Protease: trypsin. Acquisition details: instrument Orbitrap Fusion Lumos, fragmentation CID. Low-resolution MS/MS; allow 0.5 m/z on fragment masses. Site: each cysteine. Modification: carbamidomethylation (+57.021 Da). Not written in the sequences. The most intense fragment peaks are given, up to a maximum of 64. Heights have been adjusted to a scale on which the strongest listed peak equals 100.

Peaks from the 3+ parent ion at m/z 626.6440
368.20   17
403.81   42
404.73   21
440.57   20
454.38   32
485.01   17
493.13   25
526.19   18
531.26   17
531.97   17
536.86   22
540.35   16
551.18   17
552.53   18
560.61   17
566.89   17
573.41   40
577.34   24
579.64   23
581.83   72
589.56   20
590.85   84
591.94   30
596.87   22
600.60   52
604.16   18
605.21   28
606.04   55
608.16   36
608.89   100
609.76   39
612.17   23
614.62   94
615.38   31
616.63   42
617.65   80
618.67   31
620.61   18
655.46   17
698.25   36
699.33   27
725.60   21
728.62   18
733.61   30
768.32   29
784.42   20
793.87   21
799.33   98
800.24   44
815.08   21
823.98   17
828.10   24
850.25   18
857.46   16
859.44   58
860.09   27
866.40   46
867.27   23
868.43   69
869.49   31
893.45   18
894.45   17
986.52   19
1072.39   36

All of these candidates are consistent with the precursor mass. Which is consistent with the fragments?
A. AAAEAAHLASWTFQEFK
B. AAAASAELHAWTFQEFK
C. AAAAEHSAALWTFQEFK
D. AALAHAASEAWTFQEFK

Answer: A, AAAEAAHLASWTFQEFK. Compare the matched b and y ions: 16 for A, 11 for B, 11 for C and 11 for D.

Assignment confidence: 0.99
Assigned peaks: [(551.18, "y4"), (698.25, "y5"), (799.33, "y6"), (1072.39, "y8"), (536.86, "y8++"), (768.32, "y13++"), (868.43, "y15++"), (485.01, "b6"), (368.20, "b8++"), (403.81, "b9++"), (893.45, "b10"), (540.35, "b11++"), (590.85, "b12++"), (728.62, "b14++"), (866.40, "b16++"), (604.16, "b7-H2O"), (655.46, "b13-H2O++"), (857.46, "b16-H2O++"), (800.24, "y6 isotope")]